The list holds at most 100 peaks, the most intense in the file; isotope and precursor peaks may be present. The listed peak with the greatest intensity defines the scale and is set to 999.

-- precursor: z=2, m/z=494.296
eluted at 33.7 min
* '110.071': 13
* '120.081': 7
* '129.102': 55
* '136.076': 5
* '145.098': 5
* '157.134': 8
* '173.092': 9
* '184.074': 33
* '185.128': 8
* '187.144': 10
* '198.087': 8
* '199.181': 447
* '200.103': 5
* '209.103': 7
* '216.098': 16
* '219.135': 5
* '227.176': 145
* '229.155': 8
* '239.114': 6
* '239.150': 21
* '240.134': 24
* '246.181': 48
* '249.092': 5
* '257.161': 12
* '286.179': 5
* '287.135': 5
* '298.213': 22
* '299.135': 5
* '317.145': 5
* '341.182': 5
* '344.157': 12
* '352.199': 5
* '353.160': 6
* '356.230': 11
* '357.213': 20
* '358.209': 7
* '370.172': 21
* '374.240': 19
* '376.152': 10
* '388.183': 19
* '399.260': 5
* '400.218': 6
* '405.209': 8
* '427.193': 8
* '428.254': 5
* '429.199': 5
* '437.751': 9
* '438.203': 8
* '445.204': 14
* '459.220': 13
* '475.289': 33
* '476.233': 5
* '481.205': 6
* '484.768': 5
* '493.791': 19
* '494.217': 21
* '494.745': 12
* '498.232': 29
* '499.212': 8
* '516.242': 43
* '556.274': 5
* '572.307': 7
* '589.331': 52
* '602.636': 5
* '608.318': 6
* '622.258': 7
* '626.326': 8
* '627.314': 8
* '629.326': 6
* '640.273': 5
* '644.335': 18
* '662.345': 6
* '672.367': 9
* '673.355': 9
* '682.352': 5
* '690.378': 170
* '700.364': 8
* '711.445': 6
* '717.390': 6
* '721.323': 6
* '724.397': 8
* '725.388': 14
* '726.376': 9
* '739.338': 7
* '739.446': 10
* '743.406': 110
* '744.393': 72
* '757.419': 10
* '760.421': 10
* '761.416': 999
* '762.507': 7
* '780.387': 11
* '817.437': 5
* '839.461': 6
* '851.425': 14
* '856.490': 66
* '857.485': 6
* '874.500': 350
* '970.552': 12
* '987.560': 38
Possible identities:
  ILATNTQKV (very high, 99%)
Modified residues: none; Theoretical neutral mass: 986.5760 Da; Species: Homo sapiens
Annotation:
| m/z | ion |
|---|---|
| 246.181 | y2 |
| 374.240 | y3 |
| 475.289 | y4 |
| 589.331 | y5 |
| 690.378 | y6 |
| 761.416 | y7 |
| 874.500 | y8 |
| 437.751 | y8++ |
| 227.176 | b2 |
| 298.213 | b3 |
| 399.260 | b4 |
| 229.155 | y2-NH3 |
| 356.230 | y3-H2O |
| 357.213 | y3-NH3 |
| 572.307 | y5-NH3 |
| 672.367 | y6-H2O |
| 673.355 | y6-NH3 |
| 743.406 | y7-H2O |
| 744.393 | y7-NH3 |
| 856.490 | y8-H2O |
| 724.397 | b7-H2O |
| 725.388 | b7-NH3 |
| 199.181 | a2 |
| 145.098 | int AT-CO |
| 157.134 | int LA-CO |
| 173.092 | int AT |
| 185.128 | int LA |
| 198.087 | int TN-H2O |
| 216.098 | int TN |
| 257.161 | int QK |
| 286.179 | int LAT |
| 287.135 | int ATN |
| 299.135 | int TNT-H2O |
| 317.145 | int TNT |
| 344.157 | int NTQ |
| 358.209 | int TQK |
| 388.183 | int ATNT |
| 400.218 | int LATN |
| 445.204 | int TNTQ |

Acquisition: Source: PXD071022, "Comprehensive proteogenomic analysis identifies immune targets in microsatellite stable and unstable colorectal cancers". The sample was obtained from Homo sapiens. Sample details: material: primary tumor tissue (colon); clinical group: colorectal adenocarcinoma; extract: HLA class I peptides (W6/32 immunoprecipitation). The experiment did not involve protease digestion of the sample. Mass spectrometer used: Orbitrap Ascend.